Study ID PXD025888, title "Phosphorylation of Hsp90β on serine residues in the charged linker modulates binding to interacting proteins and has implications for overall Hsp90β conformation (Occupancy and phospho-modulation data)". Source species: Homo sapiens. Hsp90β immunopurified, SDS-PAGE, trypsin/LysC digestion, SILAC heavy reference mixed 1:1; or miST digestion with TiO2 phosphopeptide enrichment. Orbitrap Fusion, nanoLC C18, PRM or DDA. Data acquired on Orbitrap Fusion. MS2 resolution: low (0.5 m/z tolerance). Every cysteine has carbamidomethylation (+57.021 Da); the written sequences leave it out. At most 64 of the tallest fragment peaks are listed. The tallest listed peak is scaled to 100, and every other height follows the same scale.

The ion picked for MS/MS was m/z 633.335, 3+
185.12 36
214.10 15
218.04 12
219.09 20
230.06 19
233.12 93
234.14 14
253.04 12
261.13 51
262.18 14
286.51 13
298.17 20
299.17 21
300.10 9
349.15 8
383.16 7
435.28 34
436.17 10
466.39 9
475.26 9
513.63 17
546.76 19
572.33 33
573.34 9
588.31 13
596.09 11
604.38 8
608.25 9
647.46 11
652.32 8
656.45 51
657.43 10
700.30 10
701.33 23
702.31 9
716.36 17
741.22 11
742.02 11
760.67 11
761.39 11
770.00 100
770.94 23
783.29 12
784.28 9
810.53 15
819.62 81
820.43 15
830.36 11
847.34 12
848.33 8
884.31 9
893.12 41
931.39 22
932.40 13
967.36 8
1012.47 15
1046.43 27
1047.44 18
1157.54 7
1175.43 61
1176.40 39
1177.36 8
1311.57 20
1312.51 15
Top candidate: IFVGGIK(+8)EDTEEHHLR(+10) [favoured, 75%]; alternatively LFVGGIK(+8)EDTEEHHLR(+10) [outside chance, 25%]
These differ only by I and L, which have the same mass.
Measured neutral mass: 1896.983 Da
Matched peaks for the leading candidate: 185.12 y1, 298.17 y2, 435.28 y3, 572.33 y4, 701.33 y5, 830.36 y6, 931.39 y7, 466.39 y7²⁺, 1046.43 y8, 1175.43 y9, 588.31 y9²⁺, 1311.57 y10, 656.45 y10²⁺, 741.22 y12²⁺, 770.00 y13²⁺, 513.63 y13³⁺, 819.62 y14²⁺, 546.76 y14³⁺, 893.12 y15²⁺, 261.13 b2, 967.36 b9, 1157.54 y9-H2O, 647.46 y10-H2O²⁺, 810.53 y14-H2O²⁺, 475.26 b9-H2O²⁺, 233.12 a2, 436.17 y3 isotope, 573.34 y4 isotope, 702.31 y5 isotope, 932.40 y7 isotope, 1047.44 y8 isotope, 1176.40 y9 isotope, 1312.51 y10 isotope